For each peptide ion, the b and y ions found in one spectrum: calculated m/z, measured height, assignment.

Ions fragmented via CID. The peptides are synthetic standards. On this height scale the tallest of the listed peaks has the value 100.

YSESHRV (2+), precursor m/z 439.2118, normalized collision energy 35
249.643	4	y4++
251.103	41	b2
274.187	23	y2
314.164	28	y5++
357.680	89	y6++
380.145	11	b3
380.672	75	b6++
411.246	38	y3
467.177	8	b4
498.278	80	y4
604.236	11	b5
627.321	100	y5
714.353	33	y6
760.337	3	b6

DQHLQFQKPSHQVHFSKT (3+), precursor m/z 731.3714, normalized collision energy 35
248.160	5	y2
335.193	8	y3
381.152	27	b3
482.261	14	y4
492.257	5	y8++
494.236	22	b4
561.788	8	b9++
584.299	38	y10++
605.304	11	b10++
619.320	19	y5
622.294	24	b5
648.346	38	y11++
673.834	22	b11++
712.376	5	y12++
718.388	8	y6
769.363	14	b6
785.910	46	y13++
787.397	24	b13++
846.447	22	y7
849.939	46	y14++
855.927	51	b14++
897.421	35	b7
906.481	100	y15++
929.461	57	b15++
972.977	46	b16++
975.011	70	y16++
983.506	5	y8
1025.516	14	b8
1037.024	5	b17++
1070.538	3	y9
1167.591	24	y10

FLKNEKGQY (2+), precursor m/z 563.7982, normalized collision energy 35
182.081	14	y1
261.160	4	b2
310.140	2	y2
367.161	2	y3
380.721	2	b6++
389.255	2	b3
409.232	47	b7++
433.722	26	y7++
473.261	100	b8++
490.264	9	y8++
495.256	6	y4
503.298	4	b4
624.299	3	y5
632.340	4	b5
738.342	17	y6
760.435	5	b6
817.457	13	b7
866.437	16	y7
945.515	36	b8

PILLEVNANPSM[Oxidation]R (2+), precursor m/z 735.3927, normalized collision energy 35
211.144	3	b2
322.154	5	y2
324.228	25	b3
409.186	17	y3
437.312	15	b4
506.239	100	y4
517.240	2	y9++
566.355	40	b5
573.782	8	y10++
620.282	60	y5
630.324	17	y11++
665.423	58	b6
686.866	7	y12++
691.319	42	y6
779.466	13	b7
805.362	55	y7
850.503	23	b8
904.431	42	y8
964.546	45	b9
1033.473	37	y9
1061.599	5	b10
1146.557	22	y10
1148.631	10	b11
1259.641	10	y11
1295.666	5	b12